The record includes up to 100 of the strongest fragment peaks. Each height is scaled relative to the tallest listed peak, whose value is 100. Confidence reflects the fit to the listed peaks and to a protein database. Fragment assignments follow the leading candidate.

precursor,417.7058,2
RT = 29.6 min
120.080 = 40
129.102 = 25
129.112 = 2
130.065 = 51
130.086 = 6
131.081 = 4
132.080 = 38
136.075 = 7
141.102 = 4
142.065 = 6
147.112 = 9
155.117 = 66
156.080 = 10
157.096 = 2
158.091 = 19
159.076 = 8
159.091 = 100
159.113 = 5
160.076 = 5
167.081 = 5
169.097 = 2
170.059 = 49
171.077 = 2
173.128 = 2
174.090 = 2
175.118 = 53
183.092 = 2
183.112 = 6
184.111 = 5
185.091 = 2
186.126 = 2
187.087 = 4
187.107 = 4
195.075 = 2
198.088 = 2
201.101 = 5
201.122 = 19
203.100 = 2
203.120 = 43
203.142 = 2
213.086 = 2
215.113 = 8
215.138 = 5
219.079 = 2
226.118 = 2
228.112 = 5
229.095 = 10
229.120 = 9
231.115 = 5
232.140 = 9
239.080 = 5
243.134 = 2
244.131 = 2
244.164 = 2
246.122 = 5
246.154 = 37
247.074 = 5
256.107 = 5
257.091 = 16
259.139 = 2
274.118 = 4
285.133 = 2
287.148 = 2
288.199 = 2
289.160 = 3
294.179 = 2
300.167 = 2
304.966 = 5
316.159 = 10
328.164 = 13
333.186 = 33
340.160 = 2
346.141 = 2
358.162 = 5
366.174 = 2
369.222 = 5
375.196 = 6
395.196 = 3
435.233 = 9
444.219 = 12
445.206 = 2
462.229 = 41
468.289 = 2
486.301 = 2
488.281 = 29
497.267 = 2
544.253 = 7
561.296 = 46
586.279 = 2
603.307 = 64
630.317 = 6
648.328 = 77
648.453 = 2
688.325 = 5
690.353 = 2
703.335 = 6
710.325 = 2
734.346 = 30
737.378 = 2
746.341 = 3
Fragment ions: 175.118: y1, 232.140: y2, 333.186: y3, 462.229: y4, 561.296: y5, 648.328: y6, 274.118: b2, 158.091: y1-NH3, 215.113: y2-NH3, 316.159: y3-NH3, 444.219: y4-H2O, 445.206: y4-NH3, 630.317: y6-H2O, 256.107: b2-H2O, 246.122: a2, 129.112: R immonium, 159.091: W immonium
Putative IDs: {"WSVETGR": "99%"}
Modified residues: none; Precursor mass error: -7.3 ppm; Explained intensity: 36%; Bond coverage: 6 of 6; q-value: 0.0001; From protein: U3 small nucleolar RNA-interacting protein 2 (Rrp9, Q91WM3); Position in protein: 173-179; Measured neutral mass: 833.397 Da

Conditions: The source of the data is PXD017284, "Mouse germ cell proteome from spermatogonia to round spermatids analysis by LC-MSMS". Sampled organism(s): Mus musculus. Experimental condition: material: male germ cells; fraction: fraction 1. Protease used: trypsin. Tandem mass spectra were obtained on Q Exactive HF by means of HCD fragmentation.